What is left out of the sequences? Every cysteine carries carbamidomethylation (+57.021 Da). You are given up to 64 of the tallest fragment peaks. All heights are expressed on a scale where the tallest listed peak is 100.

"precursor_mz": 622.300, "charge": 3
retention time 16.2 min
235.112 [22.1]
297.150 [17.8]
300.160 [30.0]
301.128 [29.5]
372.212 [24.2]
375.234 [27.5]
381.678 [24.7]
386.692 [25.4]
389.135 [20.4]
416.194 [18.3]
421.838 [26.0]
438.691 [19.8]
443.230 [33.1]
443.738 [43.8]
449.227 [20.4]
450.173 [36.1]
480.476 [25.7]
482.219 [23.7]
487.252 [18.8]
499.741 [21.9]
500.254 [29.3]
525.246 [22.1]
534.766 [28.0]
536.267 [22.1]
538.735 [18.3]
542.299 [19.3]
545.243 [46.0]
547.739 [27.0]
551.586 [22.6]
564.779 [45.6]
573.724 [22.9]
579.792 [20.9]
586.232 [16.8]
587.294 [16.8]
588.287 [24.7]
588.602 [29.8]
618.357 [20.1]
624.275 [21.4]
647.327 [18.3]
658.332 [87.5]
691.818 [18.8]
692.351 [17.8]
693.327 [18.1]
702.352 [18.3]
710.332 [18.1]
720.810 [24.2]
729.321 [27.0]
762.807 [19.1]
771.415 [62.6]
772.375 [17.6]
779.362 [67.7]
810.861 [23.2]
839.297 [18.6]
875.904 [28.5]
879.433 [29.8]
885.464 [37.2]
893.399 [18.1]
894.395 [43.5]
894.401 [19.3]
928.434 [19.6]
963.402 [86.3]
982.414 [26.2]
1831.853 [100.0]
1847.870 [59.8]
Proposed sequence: IPHYFINSNSDEGLMK
Certainty: probable
Mods: none
Theoretical neutral mass: 1863.8825 Da
Bond coverage: 6 of 15
Protein: Inhibitory regulator protein IRA2 (IRA2, P19158)
Species: Saccharomyces cerevisiae
Peak annotations: 779.36 = y7, 893.40 = y8, 547.74 = y10++, 658.33 = b5, 771.42 = b6, 885.46 = b7, 443.23 = b7++, 587.29 = b10++, 438.69 = y8-NH3++, 963.40 = y9-NH3, 538.74 = y10-H2O++, 534.77 = b9-H2O++, 729.32 = b13-NH3++, 772.38 = internal PHYFIN, 894.40 = y8 isotope

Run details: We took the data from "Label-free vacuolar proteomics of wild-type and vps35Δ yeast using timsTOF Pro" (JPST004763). In terms of species, the sample is from Saccharomyces cerevisiae. Conditions of this sample: strain: BY4741; material: isolated vacuoles; genotype: vps35 deletion; time: stationary phase. The protease here was trypsin. Data were collected on timsTOF Pro.